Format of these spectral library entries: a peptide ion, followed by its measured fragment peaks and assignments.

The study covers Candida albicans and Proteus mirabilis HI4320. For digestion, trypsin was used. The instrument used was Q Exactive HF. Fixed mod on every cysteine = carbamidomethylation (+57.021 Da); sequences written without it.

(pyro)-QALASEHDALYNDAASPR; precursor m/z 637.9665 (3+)
* [120.081,14]
* [120.644,5]
* [129.103,14]
* [130.441,4]
* [136.076,100] Y immonium
* [136.087,6]
* [147.113,9]
* [155.082,11] a2
* [158.093,7] y1-NH3
* [175.119,28] y1
* [183.149,4]
* [185.128,5] int AL
* [187.071,9]
* [195.993,4]
* [201.124,5]
* [205.165,5]
* [215.140,5]
* [217.134,16]
* [230.076,5] int ND
* [231.506,4]
* [235.144,10]
* [245.129,7]
* [253.094,11] int HD
* [255.145,28] y2-NH3
* [263.138,8]
* [266.114,12]
* [267.113,7]
* [268.167,7] a3
* [272.171,12] y2
* [280.111,10]
* [296.162,10] b3
* [302.149,6]
* [302.824,22]
* [322.187,5]
* [324.130,5] int HDA
* [342.177,8] y3-NH3
* [359.204,18] y3
* [367.196,5] b4
* [376.112,6]
* [385.185,11]
* [393.140,7] int YND
* [430.240,42] y4
* [470.204,8]
* [501.276,47] y5
* [540.203,10]
* [580.265,4]
* [588.310,10]
* [616.308,24] y6
* [626.321,5]
* [689.358,32]
* [713.328,9] y7-NH3
* [714.322,5]
* [730.347,28] y7
* [732.344,6]
* [788.427,10]
* [835.353,35] b8
* [845.446,36]
* [876.376,6] y8-NH3
* [893.407,6] y8
* [899.414,7]
* [906.396,44] b9
* [992.501,10]
* [1019.480,23] b10
* [1056.490,5]
Match confidence: 0.99

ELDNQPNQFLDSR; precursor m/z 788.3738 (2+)
* [120.081,6] F immonium
* [129.103,8]
* [130.086,4]
* [132.077,5]
* [136.076,5]
* [147.113,8]
* [158.092,5] y1-NH3
* [175.119,15] y1
* [185.057,7]
* [185.129,4]
* [187.108,6]
* [197.129,30]
* [212.067,11]
* [212.102,6] int PN
* [215.103,16]
* [215.139,32] a2
* [225.123,22] b2-H2O
* [226.083,8]
* [226.155,9]
* [230.078,21] int DN
* [243.109,8] int NQ
* [243.135,5] b2
* [244.166,53]
* [245.126,6] y2-NH3
* [247.104,6]
* [262.151,100] y2
* [302.839,4]
* [312.195,4]
* [323.100,6]
* [323.135,3]
* [328.187,47]
* [340.157,20]
* [341.110,11]
* [360.152,3] y3-NH3
* [371.232,3]
* [377.178,16] y3
* [389.144,6]
* [391.233,17]
* [399.224,52]
* [409.171,11]
* [427.186,4]
* [433.211,4]
* [436.182,8]
* [454.194,10] b4-H2O
* [459.242,4]
* [462.272,9]
* [472.206,3] b4
* [487.230,5] int PNQF
* [490.263,12] y4
* [518.297,4]
* [546.291,4]
* [565.226,5]
* [575.360,3]
* [582.253,6] b5-H2O
* [637.332,17] y5
* [748.366,4] y6-NH3
* [765.392,8] y6
* [862.404,3] y7-NH3
* [879.436,9] y7
* [959.465,8] y8-NH3
* [976.486,97] y8
* [1087.521,5] y9-NH3
* [1218.591,4] y10
* [1334.623,4]
Match confidence: 0.99

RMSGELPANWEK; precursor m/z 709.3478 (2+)
* [120.081,4]
* [129.102,33] y1-H2O
* [130.065,40]
* [130.086,28] y1-NH3
* [132.081,11]
* [136.075,4]
* [141.102,4] int PA-CO
* [147.113,30] y1
* [159.077,6]
* [159.091,100] W immonium
* [169.097,6] int PA
* [170.060,3]
* [175.119,11]
* [187.144,4]
* [201.124,8]
* [215.139,4]
* [216.100,6]
* [216.970,5]
* [226.082,4]
* [229.118,5]
* [240.133,6]
* [258.144,29] y2-H2O
* [273.134,7] int NW-CO
* [276.155,17] y2
* [283.140,19] int PAN
* [288.120,5]
* [300.156,4] int GEL
* [301.130,6] int NW
* [302.798,4]
* [302.831,5]
* [316.128,4] int WE
* [338.181,4]
* [395.206,5]
* [435.196,4]
* [441.224,4]
* [462.234,13] y3
* [469.216,4] int PANW
* [533.246,5] a5
* [544.214,7] b5-NH3
* [561.244,38] b5
* [576.275,8] y4
* [646.334,15] a6
* [657.305,6] b6-NH3
* [674.327,55] b6
* [679.334,4]
* [744.368,10] y6
* [798.412,4]
* [814.424,16] a8
* [815.404,7]
* [816.391,5]
* [830.356,7]
* [842.415,25] b8
* [859.459,4]
* [911.432,4]
* [928.470,14] a9
* [929.463,7]
* [939.434,6] b9-NH3
* [956.460,62] b9
* [959.397,4]
* [1114.546,22]
* [1142.523,10]
* [1202.484,4]
* [1243.580,10] y11-H2O
* [1271.572,7] b11
Match confidence: 0.99